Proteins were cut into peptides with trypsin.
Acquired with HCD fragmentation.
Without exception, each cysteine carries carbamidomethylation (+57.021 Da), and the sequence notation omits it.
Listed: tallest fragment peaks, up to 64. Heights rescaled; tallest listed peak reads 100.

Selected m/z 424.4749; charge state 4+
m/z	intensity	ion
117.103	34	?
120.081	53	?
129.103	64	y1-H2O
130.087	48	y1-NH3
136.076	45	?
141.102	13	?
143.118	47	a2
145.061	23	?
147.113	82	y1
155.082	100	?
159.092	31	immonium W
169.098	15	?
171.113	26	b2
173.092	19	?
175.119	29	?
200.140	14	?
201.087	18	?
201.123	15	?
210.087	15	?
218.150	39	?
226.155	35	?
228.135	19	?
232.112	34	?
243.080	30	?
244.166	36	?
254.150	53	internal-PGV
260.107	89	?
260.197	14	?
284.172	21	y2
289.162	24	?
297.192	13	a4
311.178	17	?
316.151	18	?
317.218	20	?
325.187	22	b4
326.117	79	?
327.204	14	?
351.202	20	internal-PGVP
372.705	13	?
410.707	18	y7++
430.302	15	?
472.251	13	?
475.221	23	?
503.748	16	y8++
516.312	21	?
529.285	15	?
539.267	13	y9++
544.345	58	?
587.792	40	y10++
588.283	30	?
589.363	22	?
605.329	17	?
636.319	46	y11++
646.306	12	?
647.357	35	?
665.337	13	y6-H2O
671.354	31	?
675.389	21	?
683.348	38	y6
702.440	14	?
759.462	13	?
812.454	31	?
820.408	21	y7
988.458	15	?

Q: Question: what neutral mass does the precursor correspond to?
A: The value is 1693.870 Da, the product of (m/z − 1.00728) and 4.

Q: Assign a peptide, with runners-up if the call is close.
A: VAPGVPPAWHAEAQHK [0.99]

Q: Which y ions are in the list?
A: y1, y2, y6, y7, y8, y9, y10 and y11.